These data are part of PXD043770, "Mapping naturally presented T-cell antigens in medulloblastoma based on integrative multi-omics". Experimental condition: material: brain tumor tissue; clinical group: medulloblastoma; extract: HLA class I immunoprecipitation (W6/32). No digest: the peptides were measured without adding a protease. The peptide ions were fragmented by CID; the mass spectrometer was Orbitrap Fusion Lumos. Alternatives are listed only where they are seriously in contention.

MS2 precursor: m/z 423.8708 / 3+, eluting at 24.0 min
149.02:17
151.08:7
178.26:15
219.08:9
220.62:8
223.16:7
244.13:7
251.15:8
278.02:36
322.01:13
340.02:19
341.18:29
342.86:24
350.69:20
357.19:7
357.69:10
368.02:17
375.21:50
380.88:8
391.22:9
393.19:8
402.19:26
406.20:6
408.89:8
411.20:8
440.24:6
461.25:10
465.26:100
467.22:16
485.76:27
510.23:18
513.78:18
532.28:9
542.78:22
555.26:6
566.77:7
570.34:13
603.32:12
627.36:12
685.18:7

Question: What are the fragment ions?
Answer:
- y(6)++, 402.19
- y(8)++, 510.23
- b(4)+, 467.22
- y(6)-H2O++, 393.19
- y(3)++, 220.62
- b(2)+, 251.15
- y(9)++, 566.77
- a(2)+, 223.16
- y(3)+, 440.24
- y(4)+, 555.26

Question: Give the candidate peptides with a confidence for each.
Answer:
* HITDFTDHQR - 99%

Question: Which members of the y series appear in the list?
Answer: y3, y4, y6, y8 and y9.

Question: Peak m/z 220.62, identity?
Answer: The m/z 220.62 peak is y(3)++, meaning the last 3 residues (HQR), charge 2+.